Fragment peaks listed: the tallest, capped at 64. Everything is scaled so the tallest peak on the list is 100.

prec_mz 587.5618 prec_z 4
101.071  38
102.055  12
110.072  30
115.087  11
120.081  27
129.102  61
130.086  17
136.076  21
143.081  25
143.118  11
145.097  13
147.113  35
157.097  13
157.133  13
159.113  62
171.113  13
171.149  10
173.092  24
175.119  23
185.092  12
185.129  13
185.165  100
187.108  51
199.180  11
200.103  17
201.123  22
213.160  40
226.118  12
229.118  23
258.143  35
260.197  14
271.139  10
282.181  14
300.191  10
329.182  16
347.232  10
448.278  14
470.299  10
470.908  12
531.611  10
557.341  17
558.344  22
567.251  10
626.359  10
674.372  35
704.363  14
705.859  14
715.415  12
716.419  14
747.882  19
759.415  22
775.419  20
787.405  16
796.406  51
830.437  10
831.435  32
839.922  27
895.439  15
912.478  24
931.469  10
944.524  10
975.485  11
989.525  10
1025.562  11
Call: IVSVAAQSPSSSAHLHTPETSLK
Reliability: 99%
Mods: none; Molecular formula: C101H167N29O35; Matched intensity: 51%; Bond coverage: 15 of 22; From protein: IP13307p (CG15415, Q4V527); Protein's organism: Drosophila melanogaster; Observed mass: 2346.218 Da; Order not fixed by the main ion series: I1-V2, V4-A5, A6-Q7, S11-H14, P18-E19
Fragment assignments:
147.11	y1 +K
260.20	y2 +L
347.23	y3 +S
448.28	y4 +T
674.37	y6 +PE
775.42	y7 +T
912.48	y8 +H
1025.56	y9 +L
704.36	y13²⁺
747.88	y14²⁺ +S
796.41	y15²⁺ +P
839.92	y16²⁺ +S
213.16	b2 +IV
300.19	b3 +S
470.30	b5 +VA
129.10	y1-H2O
130.09	y1-NH3
787.41	y15-H2O²⁺
282.18	b3-H2O
185.17	a2
258.14	internal-SVA
271.14	internal-AAQ
329.18	internal-SVAA
567.25	internal-PSSSAH
101.07	immonium Q
102.06	immonium E
110.07	immonium H

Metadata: This sample is of Drosophila melanogaster origin. The protease used was trypsin. Data were collected with HCD fragmentation on Q Exactive.